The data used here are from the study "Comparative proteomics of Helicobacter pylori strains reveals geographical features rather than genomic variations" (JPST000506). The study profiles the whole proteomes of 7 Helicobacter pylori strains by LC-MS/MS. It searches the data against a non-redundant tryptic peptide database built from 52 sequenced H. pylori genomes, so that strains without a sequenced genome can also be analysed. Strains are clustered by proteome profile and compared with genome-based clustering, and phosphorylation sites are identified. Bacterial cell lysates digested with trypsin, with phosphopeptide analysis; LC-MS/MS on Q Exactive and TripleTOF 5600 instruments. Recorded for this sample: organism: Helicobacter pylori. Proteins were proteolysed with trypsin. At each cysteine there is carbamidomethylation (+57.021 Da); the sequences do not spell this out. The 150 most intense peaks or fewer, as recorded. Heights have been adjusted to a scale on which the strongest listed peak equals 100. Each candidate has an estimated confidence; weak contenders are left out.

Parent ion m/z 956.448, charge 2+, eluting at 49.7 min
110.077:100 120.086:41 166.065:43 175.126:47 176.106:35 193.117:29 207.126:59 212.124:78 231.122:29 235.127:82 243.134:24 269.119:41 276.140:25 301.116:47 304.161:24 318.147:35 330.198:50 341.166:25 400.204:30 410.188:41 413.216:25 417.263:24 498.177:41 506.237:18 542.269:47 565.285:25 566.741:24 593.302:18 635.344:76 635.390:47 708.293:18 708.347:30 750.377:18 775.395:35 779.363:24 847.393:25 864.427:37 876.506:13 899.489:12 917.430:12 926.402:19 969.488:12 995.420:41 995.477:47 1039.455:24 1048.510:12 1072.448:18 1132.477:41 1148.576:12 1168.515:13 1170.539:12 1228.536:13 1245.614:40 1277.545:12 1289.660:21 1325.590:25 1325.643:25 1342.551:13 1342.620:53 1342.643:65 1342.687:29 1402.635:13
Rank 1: FTSPHPLHMNDAFLER
Probability: 99%
Mods: none
Formula: C86H126N24O24S
Calculated mass: 1910.9098 Da
Backbone bonds with an ion: 9 of 15
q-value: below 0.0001
Protein: tRNA-2-methylthio-N(6)-dimethylallyladenosine synthase (miaB, Q9ZMG6)
Residues: 228-243
Organism: Helicobacter pylori
Assignments:
mz,ion
635.344,y5
1342.643,y11
301.116,int. NDA
995.477,y8
175.126,y1
498.177,int. HMND
1132.477,y9
1245.614,y10
864.427,y7
318.147,b3-H2O
400.204,y3-NH3
1325.643,y11-NH3
847.393,y7-NH3
304.161,y2
566.741,y9 2+
750.377,y6
1228.536,y10-NH3
1048.510,b9
917.430,b8
1277.545,b11